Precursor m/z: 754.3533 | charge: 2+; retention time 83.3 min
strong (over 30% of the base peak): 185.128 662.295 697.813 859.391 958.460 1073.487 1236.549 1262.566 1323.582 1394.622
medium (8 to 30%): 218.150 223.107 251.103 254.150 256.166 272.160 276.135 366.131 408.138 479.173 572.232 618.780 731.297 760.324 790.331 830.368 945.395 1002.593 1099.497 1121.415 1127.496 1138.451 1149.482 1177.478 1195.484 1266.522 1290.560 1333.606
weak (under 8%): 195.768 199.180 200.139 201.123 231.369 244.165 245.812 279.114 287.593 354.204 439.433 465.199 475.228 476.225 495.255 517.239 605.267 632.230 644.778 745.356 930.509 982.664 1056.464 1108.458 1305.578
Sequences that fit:
1) LASYDVVNEGGYAK and a sodium ion in place of a proton (+21.982 Da), position not fixed by the fragments	probable
From protein: Chaperone protein DnaK (dnaK, Q8KEP3) | Location: 86-99 | Species: Chlorobaculum tepidum
Assigned peaks:
185.13  b_2
200.14  y_2-H2O
201.12  y_2-NH3
218.15  y_2
223.11  int. SY-CO
244.17  a_3
251.10  int. SY
254.15  b_3-H2O
272.16  b_3
366.13  int. SYD
465.20  int. SYDV
495.26  y_5
618.78  y_11^2
662.30  y_12^2
697.81  y_13^2
745.36  prec-H2O^2
760.32  y_7
859.39  y_8
958.46  y_9
1056.46  y_10-NH3
1073.49  y_10
1099.50  a_11
1127.50  b_11
1236.55  y_11
1262.57  a_12
1290.56  b_12
1305.58  y_12-H2O
1323.58  y_12
1394.62  y_13

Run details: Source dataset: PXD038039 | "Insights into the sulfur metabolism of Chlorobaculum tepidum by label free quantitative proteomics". Material from Chlorobaculum tepidum TLS was analysed. Sample conditions: material: whole cell lysate; time: 40 hours post incubation. Protein digestion was performed with trypsin. Note that fragmentation was by HCD.